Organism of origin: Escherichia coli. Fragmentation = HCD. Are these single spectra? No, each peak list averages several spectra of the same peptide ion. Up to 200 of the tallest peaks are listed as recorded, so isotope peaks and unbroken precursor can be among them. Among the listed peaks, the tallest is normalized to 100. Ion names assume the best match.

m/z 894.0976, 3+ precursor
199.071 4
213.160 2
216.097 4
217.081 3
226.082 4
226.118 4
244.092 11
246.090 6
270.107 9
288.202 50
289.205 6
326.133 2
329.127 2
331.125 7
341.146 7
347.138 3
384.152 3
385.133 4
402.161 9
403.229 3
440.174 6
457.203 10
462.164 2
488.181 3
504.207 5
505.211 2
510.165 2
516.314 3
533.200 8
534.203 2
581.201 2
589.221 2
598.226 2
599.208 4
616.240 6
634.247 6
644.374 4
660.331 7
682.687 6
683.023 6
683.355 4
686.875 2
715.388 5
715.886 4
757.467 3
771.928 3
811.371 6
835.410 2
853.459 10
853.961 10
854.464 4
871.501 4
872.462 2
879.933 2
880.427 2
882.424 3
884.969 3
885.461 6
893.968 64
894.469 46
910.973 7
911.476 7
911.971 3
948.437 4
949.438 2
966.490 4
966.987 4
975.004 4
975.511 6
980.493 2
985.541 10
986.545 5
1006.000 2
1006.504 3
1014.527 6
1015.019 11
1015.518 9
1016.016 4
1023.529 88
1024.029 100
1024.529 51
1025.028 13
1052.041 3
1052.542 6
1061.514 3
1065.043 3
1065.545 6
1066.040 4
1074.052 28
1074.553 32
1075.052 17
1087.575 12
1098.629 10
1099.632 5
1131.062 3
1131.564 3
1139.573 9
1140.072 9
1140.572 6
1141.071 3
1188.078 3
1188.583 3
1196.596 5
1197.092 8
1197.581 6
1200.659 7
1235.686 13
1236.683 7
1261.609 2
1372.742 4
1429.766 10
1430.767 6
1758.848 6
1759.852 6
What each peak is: 288.20 [y2]; 403.23 [y3]; 516.31 [y4]; 644.37 [y5]; 871.50 [y7]; 985.54 [y8]; 1098.63 [y9]; 1235.69 [y10]; 1372.74 [y11]; 686.88 [y11++]; 1429.77 [y12]; 715.39 [y12++]; 771.93 [y13++]; 853.46 [y14++]; 910.97 [y15++]; 975.00 [y16++]; 1023.53 [y17++]; 1074.05 [y18++]; 1261.61 [y21++]; 966.49 [y16-NH3++]; 1014.53 [y17-H2O++]; 1015.02 [y17-NH3++]; 1065.04 [y18-H2O++]; 1065.55 [y18-NH3++]; 270.11 [b3-H2O]; 385.13 [b4-H2O]; 199.07 [int(SE-H2O)]; 216.10 [int(QD-CO)]; 217.08 [int(SE)]; 226.12 [int(PQ)]; 244.09 [int(QD)]; 341.15 [int(PQD)]; 504.21 [int(PQDY)]; 289.21 [y2 M+1]; 505.21 [int(PQDY) M+1]; 715.89 [y12++ M+1]; 853.96 [y14++ M+1]; 854.46 [y14++ M+2]; 911.48 [y15++ M+1]; 911.97 [y15++ M+2]; 966.99 [y16-NH3++ M+1]; 975.51 [y16++ M+1]; 986.55 [y8 M+1]; 1015.52 [y17-NH3++ M+1]; 1016.02 [y17-NH3++ M+2]; 1024.03 [y17++ M+1]; 1024.53 [y17++ M+2]; 1025.03 [y17++ M+3]; 1066.04 [y18-NH3++ M+1]; 1074.55 [y18++ M+1]; 1075.05 [y18++ M+2]; 1099.63 [y9 M+1]; 1236.68 [y10 M+1]; 1430.77 [y12 M+1]
Peptide matches:
1) ASEN[Deamidated]MTPQDYIGHHLNNLQLDLR (99%)
Mods: deamidation on N4
Molecular formula: C114H178N34O39S
Monoisotopic mass: 2679.2711 Da
Matched intensity: 63%
Backbone bonds with an ion: 17 of 22
Protein match: ATP synthase subunit a (atpB, P0AB98)
Species: Escherichia coli
Order taken from the database: A1-S2, E3-M5, N17-L18, L22-R23